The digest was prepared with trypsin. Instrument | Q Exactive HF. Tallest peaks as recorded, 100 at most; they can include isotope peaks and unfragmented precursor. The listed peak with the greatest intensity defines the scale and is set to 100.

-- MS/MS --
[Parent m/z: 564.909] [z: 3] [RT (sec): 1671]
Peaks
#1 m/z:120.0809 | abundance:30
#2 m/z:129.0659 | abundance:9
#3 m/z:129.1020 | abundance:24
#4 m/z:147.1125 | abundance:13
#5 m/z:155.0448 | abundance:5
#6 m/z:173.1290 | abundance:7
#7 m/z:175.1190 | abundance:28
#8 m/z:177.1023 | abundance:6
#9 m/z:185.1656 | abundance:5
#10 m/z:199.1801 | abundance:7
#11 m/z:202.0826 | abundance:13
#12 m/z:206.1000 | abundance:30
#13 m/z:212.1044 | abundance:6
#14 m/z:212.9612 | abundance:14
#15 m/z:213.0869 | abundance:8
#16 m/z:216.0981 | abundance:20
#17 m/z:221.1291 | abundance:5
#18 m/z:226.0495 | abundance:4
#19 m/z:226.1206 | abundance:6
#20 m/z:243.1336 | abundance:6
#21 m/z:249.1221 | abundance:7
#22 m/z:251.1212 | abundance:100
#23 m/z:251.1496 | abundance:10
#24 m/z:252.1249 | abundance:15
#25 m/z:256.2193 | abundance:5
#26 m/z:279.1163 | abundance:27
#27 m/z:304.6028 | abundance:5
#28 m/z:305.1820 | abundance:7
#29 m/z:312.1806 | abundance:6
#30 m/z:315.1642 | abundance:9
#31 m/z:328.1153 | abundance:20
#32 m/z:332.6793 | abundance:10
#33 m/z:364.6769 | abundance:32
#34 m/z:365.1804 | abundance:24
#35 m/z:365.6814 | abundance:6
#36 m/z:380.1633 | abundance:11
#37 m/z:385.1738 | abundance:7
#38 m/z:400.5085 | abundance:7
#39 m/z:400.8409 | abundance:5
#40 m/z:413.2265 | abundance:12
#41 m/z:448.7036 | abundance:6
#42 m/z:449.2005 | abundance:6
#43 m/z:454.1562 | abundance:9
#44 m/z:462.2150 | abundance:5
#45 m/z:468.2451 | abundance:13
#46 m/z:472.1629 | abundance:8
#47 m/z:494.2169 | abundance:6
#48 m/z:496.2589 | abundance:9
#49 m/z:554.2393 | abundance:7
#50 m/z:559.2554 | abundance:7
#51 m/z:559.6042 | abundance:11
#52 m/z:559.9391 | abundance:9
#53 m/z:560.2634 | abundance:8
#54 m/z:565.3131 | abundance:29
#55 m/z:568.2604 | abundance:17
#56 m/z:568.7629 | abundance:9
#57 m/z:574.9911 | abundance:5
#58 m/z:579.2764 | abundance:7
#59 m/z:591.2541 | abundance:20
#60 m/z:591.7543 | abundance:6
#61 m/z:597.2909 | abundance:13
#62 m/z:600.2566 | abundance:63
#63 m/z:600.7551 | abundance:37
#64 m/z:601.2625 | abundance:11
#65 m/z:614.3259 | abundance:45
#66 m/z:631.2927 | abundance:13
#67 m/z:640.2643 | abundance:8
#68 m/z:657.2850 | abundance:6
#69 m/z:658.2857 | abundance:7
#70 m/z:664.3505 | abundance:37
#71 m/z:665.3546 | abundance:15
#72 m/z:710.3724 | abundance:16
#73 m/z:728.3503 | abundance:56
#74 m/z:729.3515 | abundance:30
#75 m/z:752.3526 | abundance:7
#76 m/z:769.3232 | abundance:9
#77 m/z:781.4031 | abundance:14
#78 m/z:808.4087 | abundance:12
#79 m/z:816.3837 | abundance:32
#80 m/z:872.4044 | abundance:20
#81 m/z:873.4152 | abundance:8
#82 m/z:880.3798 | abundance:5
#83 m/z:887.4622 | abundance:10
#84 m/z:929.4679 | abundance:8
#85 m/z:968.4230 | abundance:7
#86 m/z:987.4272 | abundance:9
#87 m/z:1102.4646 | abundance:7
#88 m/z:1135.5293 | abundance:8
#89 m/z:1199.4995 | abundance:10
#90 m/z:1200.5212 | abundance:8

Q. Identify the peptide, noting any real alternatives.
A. MFTNPDN[Deamidated]GSPAM[Oxidation]THR (confident, 99%)

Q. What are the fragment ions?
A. 175.1190 y1 | 312.1806 y2 | 413.2265 y3 | 560.2634 y4 | 631.2927 y5 | 728.3503 y6 | 364.6769 y6^2+ | 872.4044 y8 | 987.4272 y9 | 494.2169 y9^2+ | 1102.4646 y10 | 1199.4995 y11 | 600.2566 y11^2+ | 657.2850 y12^2+ | 279.1163 b2 | 380.1633 b3 | 591.2541 b5 | 496.2589 y4-CH4SO | 664.3505 y6-CH4SO | 332.6793 y6-CH4SO^2+ | 808.4087 y8-CH4SO | 568.2604 y11-CH4SO^2+ | 251.1212 a2 | 212.1044 internal-NP | 213.0869 internal-PD | 216.0981 internal-TN | 221.1291 internal-FT-CO | 249.1221 internal-FT | 328.1153 internal-PDN[Deamidated] | 554.2393 internal-PAM[Oxidation]TH | 120.0809 imm F | 252.1249 a2 isotope | 365.1804 y6^2+ isotope | 365.6814 y6^2+ 2nd isotope | 568.7629 y11-CH4SO^2+ isotope | 600.7551 y11^2+ isotope | 601.2625 y11^2+ 2nd isotope | 665.3546 y6-CH4SO isotope | 729.3515 y6 isotope | 873.4152 y8 isotope

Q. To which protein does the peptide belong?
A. Electrogenic sodium bicarbonate cotransporter 1 (SLC4A4, Q9GL77), residues 237 to 251.

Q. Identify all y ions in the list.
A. y1, y2, y3, y4, y5, y6, y8, y9, y10, y11 and y12.